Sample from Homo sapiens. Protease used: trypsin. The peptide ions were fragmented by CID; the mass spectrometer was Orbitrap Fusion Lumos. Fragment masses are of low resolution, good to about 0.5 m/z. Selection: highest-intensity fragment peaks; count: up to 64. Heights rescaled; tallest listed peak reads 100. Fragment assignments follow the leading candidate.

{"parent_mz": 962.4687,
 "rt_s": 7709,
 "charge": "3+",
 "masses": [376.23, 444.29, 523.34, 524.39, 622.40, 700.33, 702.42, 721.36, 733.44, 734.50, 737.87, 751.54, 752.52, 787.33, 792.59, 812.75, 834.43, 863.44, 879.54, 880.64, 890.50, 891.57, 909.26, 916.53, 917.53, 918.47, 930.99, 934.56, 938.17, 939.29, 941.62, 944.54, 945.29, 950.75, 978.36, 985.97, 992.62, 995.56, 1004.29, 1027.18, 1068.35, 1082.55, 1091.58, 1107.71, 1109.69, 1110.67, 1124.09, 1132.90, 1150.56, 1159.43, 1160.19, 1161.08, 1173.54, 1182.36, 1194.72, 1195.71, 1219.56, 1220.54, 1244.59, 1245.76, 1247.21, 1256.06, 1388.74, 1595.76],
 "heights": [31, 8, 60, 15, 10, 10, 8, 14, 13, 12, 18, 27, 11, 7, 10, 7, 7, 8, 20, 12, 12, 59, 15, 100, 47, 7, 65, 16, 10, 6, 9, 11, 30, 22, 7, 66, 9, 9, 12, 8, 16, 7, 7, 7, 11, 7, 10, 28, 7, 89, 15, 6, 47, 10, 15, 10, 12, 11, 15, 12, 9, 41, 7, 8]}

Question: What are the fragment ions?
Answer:
916.53: b6+
523.34: y2+
917.53: b6+ M+1
1173.54: b8+
1256.06: b21++
376.23: y1+
1132.90: b19++
751.54: y4+
879.54: y5+
1068.35: b18++
1244.59: b9+
524.39: y2+ M+1
1194.72: y8+
733.44: y4-H2O+
1004.29: b17++
1245.76: b9+ M+1
880.64: y5+ M+1
752.52: y4+ M+1
700.33: b4+
1182.36: b20++
1195.71: y8+ M+1
622.40: y3+
995.56: b7-H2O+
992.62: y6+
1150.56: y19++
787.33: b5+
1388.74: b11+
1107.71: y7+

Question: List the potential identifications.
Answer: (tmt)-VEQNSEPC(cam)AGSSSESDLQT(fo)VFK(tmt), 90%

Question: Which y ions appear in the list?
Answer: y1, y2, y3, y4, y5, y6, y7, y8 and y19.

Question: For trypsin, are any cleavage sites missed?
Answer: None were missed.

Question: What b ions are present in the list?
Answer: b4, b5, b6, b8, b9, b11, b17, b18, b19, b20 and b21.

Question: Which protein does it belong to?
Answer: Putative E3 ubiquitin-protein ligase UBR7 (UBR7, Q8N806), residues 253 to 274.